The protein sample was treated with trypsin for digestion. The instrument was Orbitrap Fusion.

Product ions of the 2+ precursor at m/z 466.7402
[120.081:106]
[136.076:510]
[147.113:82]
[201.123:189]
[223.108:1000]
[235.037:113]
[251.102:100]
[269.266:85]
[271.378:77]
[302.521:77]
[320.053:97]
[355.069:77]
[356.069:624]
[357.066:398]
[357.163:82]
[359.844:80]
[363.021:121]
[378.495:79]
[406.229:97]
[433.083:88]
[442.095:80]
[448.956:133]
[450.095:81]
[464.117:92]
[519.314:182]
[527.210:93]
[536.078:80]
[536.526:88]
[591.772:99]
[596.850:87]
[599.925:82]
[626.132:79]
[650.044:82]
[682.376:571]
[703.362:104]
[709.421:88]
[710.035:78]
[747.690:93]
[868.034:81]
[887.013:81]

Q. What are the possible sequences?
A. SYYLSTAK
Certainty: confident, 99%
Alternative assignments: none found

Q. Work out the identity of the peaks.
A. [(147.113, "y1+ +K"), (406.229, "y4+ +STA"), (519.314, "y5+ +L"), (682.376, "y6+ +Y"), (251.102, "b2+ +SY"), (201.123, "y2-NH3+"), (223.108, "a2+"), (136.076, "immonium Y")]

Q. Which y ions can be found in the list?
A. y1, y4, y5 and y6.